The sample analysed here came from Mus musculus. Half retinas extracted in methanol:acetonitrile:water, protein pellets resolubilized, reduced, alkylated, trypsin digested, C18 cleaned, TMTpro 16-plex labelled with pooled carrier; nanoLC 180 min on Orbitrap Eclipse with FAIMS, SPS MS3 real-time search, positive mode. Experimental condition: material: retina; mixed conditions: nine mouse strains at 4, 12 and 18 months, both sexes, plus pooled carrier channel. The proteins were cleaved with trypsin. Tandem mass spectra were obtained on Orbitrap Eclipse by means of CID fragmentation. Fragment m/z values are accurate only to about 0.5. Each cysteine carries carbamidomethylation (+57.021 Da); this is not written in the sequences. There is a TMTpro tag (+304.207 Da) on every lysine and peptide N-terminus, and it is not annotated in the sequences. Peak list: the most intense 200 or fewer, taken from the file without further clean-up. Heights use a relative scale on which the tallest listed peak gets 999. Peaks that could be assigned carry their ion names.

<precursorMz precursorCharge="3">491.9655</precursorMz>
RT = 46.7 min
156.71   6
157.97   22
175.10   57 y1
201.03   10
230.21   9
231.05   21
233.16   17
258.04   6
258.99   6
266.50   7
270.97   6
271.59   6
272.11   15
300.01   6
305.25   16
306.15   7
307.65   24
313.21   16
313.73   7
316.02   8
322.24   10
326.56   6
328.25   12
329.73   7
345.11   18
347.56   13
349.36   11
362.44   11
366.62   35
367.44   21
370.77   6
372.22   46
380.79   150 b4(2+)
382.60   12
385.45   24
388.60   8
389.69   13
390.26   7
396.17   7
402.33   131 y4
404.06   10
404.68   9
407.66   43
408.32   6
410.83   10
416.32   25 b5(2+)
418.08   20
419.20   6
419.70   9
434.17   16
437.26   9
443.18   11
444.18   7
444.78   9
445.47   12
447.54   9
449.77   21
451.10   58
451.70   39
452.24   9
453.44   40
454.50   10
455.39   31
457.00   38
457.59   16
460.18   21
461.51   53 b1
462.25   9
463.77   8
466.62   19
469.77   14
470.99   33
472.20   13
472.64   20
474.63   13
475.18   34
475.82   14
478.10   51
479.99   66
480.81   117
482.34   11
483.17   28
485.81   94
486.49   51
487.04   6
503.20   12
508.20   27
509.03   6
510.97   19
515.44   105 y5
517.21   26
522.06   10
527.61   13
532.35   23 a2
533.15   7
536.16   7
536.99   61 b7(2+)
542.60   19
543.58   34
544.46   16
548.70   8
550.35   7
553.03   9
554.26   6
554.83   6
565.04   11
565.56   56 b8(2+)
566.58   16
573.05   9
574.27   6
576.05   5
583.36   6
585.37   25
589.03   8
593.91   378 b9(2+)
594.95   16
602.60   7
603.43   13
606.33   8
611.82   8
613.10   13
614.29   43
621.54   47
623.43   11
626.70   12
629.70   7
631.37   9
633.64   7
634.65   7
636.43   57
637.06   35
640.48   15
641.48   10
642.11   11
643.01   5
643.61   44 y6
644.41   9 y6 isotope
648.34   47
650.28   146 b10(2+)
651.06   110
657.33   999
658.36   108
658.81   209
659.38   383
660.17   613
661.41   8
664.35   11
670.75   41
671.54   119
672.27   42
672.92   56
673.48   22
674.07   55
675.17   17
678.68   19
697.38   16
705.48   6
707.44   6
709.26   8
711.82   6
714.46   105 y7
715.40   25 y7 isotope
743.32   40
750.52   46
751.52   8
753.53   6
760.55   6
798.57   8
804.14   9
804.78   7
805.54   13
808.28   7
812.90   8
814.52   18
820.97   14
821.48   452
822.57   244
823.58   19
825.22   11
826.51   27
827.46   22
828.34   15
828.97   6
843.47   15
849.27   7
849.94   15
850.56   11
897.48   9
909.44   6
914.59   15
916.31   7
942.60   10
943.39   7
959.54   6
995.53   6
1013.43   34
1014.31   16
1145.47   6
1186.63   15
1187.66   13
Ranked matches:
* RVAEAQLGGLR	99%
Mods: only the fixed ones
Mass error: -0.1 ppm
Share of listed intensity explained: 18%
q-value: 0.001
From protein: Rootletin (Crocc, Q8CJ40)
Position in protein: 1428-1438
Neutral mass: 1472.875 Da
Order not fixed by the main ion series: V2-E4